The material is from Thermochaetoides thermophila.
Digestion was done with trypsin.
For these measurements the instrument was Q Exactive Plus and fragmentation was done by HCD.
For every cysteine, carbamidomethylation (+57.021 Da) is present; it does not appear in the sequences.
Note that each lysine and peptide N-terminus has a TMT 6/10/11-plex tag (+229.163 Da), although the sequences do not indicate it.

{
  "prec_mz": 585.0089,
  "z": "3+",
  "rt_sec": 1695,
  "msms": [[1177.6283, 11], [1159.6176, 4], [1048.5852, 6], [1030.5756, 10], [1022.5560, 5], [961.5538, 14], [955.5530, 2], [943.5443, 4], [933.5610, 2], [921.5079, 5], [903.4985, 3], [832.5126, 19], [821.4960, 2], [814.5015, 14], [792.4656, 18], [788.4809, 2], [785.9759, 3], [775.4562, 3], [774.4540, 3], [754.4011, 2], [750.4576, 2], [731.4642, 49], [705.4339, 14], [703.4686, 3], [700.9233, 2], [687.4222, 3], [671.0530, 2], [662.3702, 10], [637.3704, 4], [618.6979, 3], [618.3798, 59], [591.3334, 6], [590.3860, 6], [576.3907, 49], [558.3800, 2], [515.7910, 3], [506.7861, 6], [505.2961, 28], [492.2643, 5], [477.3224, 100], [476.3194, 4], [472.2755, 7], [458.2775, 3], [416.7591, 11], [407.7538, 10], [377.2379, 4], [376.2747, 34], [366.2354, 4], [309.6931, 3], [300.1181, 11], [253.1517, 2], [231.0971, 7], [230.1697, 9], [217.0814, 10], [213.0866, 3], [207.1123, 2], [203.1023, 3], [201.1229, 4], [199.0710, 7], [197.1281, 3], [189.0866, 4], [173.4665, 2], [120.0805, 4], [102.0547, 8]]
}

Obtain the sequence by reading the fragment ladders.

Precursor neutral mass is 1752.005 Da (m/z 585.0089, charge state 3+).

The y series goes from the C-terminus, and its starting value is water plus a proton (19.018):
y1 376.2747: +357.2569 = K(+229.16)
y2 477.3224: +101.0477 = T
y3 576.3907: +99.0683 = V
y4 705.4339: +129.0432 = E
y5 792.4656: +87.0317 = S
y6 921.5079: +129.0423 = E
y7 1022.5560: +101.0481 = T
How far from the last y ion to MH+? 730.46 = unidentified residues

In the b series, reading runs from the N-terminus and begins at a proton (1.007):
b1 377.2379: +376.2306 = F with the terminal +229.16
b2 505.2961: +128.0582 = Q
b3 618.3798: +113.0837 = L/I
b4 731.4642: +113.0844 = L/I
b5 832.5126: +101.0484 = T
b6 961.5538: +129.0412 = E
b7 1048.5852: +87.0314 = S
b8 1177.6283: +129.0431 = E
From the last b ion to the whole peptide (MH+ - H2O): 557.37 = unidentified residues

The matching peptide is FQLLTESEVTK; 1752.007 Da is its calculated mass. The mass differences alone cannot distinguish L from I.

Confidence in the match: 99%
Annotated peaks:
m/z 102.0547: E immonium
m/z 120.0805: F immonium
m/z 189.0866: int(ES-CO)
m/z 199.0710: int(ES-H2O)
m/z 201.1229: int(VT)
m/z 203.1023: int(TE-CO)
m/z 213.0866: int(TE-H2O)
m/z 217.0814: int(ES)
m/z 230.1697: intact tag
m/z 231.0971: int(TE)
m/z 376.2747: y_1
m/z 377.2379: b_1
m/z 477.3224: y_2
m/z 505.2961: b_2
m/z 558.3800: y_3-H2O
m/z 576.3907: y_3
m/z 590.3860: a_3
m/z 618.3798: b_3
m/z 687.4222: y_4-H2O
m/z 703.4686: a_4
m/z 705.4339: y_4
m/z 731.4642: b_4
m/z 774.4540: y_5-H2O
m/z 792.4656: y_5
m/z 814.5015: b_5-H2O
m/z 832.5126: b_5
m/z 903.4985: y_6-H2O
m/z 921.5079: y_6
m/z 933.5610: a_6
m/z 943.5443: b_6-H2O
m/z 961.5538: b_6
m/z 1022.5560: y_7
m/z 1030.5756: b_7-H2O
m/z 1048.5852: b_7
m/z 1159.6176: b_8-H2O
m/z 1177.6283: b_8